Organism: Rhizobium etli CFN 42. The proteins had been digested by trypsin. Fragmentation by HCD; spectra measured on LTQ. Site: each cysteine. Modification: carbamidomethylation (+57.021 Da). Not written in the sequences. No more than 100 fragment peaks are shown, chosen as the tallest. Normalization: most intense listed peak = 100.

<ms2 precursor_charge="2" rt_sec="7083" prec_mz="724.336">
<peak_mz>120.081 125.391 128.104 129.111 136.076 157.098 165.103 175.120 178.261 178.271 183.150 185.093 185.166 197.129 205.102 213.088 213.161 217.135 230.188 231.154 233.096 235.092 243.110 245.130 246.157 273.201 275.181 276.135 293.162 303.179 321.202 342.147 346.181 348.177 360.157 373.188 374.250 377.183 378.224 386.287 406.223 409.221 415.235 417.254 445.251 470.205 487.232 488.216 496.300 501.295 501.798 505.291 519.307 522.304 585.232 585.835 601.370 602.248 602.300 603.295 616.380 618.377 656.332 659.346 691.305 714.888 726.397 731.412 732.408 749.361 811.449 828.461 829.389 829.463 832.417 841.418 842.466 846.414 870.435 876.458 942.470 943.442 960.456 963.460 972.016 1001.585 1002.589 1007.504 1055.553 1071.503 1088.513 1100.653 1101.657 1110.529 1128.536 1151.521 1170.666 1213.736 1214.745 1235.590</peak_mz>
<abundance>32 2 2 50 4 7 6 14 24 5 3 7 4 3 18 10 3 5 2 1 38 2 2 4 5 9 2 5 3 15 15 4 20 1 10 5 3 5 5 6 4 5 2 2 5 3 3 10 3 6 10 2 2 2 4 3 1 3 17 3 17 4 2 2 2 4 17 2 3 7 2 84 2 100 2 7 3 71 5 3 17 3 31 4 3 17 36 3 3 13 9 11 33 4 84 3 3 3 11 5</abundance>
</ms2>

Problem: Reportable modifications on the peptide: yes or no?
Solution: Modifications to report: none.

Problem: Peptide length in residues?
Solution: Residues: 13.

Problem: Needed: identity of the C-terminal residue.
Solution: Arginine, i.e. R.

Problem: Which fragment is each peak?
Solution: 846.414 y8; 120.081 Imm-F; 960.456 y9; 303.179 y3; 175.120 y1; 360.157 b3; 488.216 b4; 213.088 b2; 1088.513 y10; 749.361 y7; 185.093 a2; 373.188 PFQ internal; 246.157 y2; 1235.590 y11; 585.232 b5-17; 342.147 b3-18; 943.442 b8; 487.232 y5-18; 470.205 b4-18; 829.389 y8-17

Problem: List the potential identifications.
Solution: DPFQNPFPSDGAR - almost certain

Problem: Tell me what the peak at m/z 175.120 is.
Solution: m/z 175.120 is identified as y1, representing the last residue (R), charge 1+.

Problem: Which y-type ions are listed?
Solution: y1, y2, y3, y7, y8, y9, y10 and y11.

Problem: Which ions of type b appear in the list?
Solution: b2, b3, b4 and b8.